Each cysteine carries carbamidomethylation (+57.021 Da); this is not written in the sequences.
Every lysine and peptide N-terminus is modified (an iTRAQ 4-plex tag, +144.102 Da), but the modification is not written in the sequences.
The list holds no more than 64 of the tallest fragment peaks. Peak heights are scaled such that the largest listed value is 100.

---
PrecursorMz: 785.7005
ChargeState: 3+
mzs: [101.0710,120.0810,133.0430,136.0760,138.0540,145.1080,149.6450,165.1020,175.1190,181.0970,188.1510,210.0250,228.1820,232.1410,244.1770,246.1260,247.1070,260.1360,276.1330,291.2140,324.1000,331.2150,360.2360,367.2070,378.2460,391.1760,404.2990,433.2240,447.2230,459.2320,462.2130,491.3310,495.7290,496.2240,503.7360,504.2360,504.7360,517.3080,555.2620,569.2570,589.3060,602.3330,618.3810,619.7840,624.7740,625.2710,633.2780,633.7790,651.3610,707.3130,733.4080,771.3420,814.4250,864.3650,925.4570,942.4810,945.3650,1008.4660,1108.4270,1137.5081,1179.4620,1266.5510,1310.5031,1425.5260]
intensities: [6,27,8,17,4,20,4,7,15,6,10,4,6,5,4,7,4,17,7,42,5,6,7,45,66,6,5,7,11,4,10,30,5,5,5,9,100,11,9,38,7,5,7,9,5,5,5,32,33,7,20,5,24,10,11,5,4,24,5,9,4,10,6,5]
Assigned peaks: 101.0710 = imm. Q | 120.0810 = imm. F | 133.0430 = imm. C(cam) | 136.0760 = imm. Y | 145.1080 = tag ion | 232.1410 = b1 | 276.1330 = int. FQ | 291.2140 = y1 | 324.1000 = int. YC | 360.2360 = y2-H2O | 367.2070 = b4^2 | 378.2460 = y2 | 447.2230 = b5^2 | 491.3310 = y3 | 495.7290 = b6-H2O^2 | 496.2240 = b6-NH3^2 | 504.7360 = b6^2 | 569.2570 = b7^2 | 618.3810 = b3 | 624.7740 = b8-H2O^2 | 625.2710 = b8-NH3^2 | 633.7790 = b8^2 | 651.3610 = y4 | 707.3130 = b9^2 | 733.4080 = b4 | 771.3420 = b10^2 | 814.4250 = y5 | 925.4570 = y6-NH3 | 942.4810 = y6 | 1008.4660 = b6 | 1137.5081 = b7 | 1266.5510 = b8
Match: SKNDCDEEFQYCLSK
Confidence: high, 99%
Alternative assignments: none close
Chemical formula: C91[13C]9H155N24[15N]3O34S2
Calculated mass: 2354.0884 Da
Precursor error: -3.7 ppm
Explained intensity: 74%
Bonds covered: 13 of 14
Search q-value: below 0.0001
Neutral mass: 2354.080 Da

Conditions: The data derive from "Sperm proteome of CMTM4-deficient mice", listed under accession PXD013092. The sample material stems from Mus musculus. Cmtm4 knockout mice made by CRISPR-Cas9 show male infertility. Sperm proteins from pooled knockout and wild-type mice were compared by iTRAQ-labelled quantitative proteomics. Sample details: material: sperm; itraq mix: Cmtm4 knockout and wild type. The proteins had been digested by trypsin. For these measurements the instrument was Q Exactive.